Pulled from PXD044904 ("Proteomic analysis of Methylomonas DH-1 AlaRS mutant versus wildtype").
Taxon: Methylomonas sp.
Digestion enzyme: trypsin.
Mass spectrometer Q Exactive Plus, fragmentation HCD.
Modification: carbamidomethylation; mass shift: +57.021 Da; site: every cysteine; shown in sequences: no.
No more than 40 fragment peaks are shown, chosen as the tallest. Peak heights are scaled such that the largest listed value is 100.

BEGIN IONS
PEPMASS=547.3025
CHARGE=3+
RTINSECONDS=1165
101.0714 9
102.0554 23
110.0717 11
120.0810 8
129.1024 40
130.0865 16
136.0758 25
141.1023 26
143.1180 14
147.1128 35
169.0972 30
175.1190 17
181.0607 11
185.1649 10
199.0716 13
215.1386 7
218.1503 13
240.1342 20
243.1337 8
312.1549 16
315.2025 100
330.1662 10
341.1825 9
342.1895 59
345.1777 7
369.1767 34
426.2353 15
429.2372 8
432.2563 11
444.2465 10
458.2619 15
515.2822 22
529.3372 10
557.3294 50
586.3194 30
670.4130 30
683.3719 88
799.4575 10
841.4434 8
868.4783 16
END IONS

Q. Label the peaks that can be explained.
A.
y1 +K	147.1128
y2 +A	218.1503
y3 +P	315.2025
y4 +E	444.2465
y5 +A	515.2822
y6 +A	586.3194
y7 +P	683.3719
y7++	342.1895
y9 +SA	841.4434
b3 +KTD	345.1777
b4 +I	458.2619
b5 +V	557.3294
b6 +L	670.4130
b7 +E	799.4575
y1-H2O	129.1024
y1-NH3	130.0865
y4-H2O	426.2353
b8-H2O	868.4783
a5	529.3372
internal-AP-CO	141.1023
internal-AP	169.0972
internal-LE-CO	215.1386
internal-APA	240.1342
internal-LE	243.1337
internal-TDI-H2O	312.1549
internal-TDI	330.1662
internal-PAAE	369.1767
internal-TDIV	429.2372
immonium E	102.0554

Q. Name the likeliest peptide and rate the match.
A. KTDIVLESAPAAEPAK
Chance of being right: 0.99
Could also be: -